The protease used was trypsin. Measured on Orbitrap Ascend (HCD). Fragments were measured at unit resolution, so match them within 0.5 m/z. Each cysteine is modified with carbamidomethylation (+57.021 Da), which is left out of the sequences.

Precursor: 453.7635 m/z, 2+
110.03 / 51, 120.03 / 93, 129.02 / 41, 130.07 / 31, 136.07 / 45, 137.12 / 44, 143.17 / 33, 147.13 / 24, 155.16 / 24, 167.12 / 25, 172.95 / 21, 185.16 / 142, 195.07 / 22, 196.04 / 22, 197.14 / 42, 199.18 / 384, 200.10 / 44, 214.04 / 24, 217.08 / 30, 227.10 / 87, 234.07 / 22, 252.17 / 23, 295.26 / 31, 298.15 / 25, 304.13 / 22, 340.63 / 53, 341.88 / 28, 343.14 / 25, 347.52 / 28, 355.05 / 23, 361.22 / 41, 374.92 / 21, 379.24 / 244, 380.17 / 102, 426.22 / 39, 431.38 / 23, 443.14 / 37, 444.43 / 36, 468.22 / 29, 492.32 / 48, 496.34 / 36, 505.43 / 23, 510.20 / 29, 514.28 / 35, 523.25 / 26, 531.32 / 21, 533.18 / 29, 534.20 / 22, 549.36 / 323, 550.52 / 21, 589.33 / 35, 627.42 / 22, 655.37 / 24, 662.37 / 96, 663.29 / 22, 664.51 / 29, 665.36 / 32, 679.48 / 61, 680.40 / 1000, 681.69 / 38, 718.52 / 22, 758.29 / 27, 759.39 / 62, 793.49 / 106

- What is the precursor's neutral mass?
  905.512 Da [(m/z − 1.00728) × 2].

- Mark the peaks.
  110.03 H immonium | 167.12 y1-18 | 185.16 y1 | 199.18 a2 | 227.10 b2 | 361.22 y3-18 | 379.24 y3 | 492.32 y4 | 549.36 y5 | 550.52 y5 13C | 662.37 y6-18 | 680.40 y6 | 793.49 y7

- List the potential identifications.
  LIMGIGHR[Label:13C(6)15N(4)] - confident, 99%

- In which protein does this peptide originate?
  ATP-citrate synthase (ACLY, P53396), residues 969 to 976.

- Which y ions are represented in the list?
  y1, y3, y4, y5, y6 and y7.

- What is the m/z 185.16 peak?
  That peak, m/z 185.16, is y1: the last residue (R), charge 1+.